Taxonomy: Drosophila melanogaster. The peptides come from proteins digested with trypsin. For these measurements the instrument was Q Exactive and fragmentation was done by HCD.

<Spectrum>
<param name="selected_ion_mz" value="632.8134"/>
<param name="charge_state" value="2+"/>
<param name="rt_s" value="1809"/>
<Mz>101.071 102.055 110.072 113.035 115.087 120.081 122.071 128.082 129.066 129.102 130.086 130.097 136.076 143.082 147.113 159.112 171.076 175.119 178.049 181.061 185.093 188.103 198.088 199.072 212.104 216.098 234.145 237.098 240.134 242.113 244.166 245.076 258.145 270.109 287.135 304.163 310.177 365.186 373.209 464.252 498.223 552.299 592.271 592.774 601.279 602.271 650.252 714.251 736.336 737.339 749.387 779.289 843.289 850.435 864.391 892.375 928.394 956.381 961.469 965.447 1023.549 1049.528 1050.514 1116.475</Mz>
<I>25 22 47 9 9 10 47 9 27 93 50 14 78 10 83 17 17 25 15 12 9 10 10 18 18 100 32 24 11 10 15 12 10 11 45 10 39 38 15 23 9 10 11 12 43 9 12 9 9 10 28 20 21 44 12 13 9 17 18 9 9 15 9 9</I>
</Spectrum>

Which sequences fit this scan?
TNAQTN[Deamidated]GIVMSK (very likely)

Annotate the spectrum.
101.071 imm. Q, 129.102 y1-H2O, 130.086 y1-NH3, 147.113 y1, 188.103 a2, 198.088 b2-H2O, 199.072 b2-NH3, 216.098 b2, 234.145 y2, 270.109 b3-NH3, 287.135 b3, 365.186 y3, 464.252 y4, 749.387 y7, 850.435 y8, 961.469 y9-NH3, 1049.528 y10

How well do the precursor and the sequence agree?
Error -0.5 ppm vs. calculated m/z 632.8137.

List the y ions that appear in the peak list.
y1, y2, y3, y4, y7, y8 and y10.